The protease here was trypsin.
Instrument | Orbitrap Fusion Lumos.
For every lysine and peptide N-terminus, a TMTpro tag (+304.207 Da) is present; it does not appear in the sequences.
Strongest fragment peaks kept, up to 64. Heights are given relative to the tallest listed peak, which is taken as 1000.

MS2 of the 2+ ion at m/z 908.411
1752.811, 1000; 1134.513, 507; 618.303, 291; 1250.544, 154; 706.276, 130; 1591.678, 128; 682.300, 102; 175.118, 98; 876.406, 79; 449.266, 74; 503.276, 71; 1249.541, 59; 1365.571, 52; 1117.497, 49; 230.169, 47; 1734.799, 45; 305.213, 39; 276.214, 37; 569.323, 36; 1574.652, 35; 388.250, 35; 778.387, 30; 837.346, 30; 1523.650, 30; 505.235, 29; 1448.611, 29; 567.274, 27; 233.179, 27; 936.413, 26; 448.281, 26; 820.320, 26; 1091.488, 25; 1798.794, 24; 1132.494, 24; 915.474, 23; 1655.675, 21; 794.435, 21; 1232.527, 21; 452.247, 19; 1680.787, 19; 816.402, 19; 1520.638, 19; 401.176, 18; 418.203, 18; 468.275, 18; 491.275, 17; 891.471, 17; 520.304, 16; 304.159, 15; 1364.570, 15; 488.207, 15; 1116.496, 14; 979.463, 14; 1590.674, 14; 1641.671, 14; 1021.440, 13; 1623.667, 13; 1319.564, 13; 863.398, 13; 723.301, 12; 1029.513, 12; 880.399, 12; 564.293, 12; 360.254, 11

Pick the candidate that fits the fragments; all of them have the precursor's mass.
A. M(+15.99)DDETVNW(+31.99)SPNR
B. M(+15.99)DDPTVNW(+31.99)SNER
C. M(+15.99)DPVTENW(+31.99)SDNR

B, which is M(+15.99)DDPTVNW(+31.99)SNER.

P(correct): 90%
Annotated peaks:
175.118	y1
304.159	y2
305.213	whole tag
401.176	y3-NH3
418.203	y3
452.247	b1
488.207	y4-NH3
503.276	b2-CH4SO
505.235	y4
567.274	b2
618.303	b3-CH4SO
682.300	b3
706.276	y5-NH3
723.301	y5
816.402	b5-CH4SO
820.320	y6-NH3
837.346	y6
876.406	precursor-CH4SO++
880.399	b5
915.474	b6-CH4SO
936.413	y7
979.463	b6
1029.513	b7-CH4SO
1116.496	y9-H2O
1117.497	y9-NH3
1134.513	y9
1249.541	y10
1364.570	y11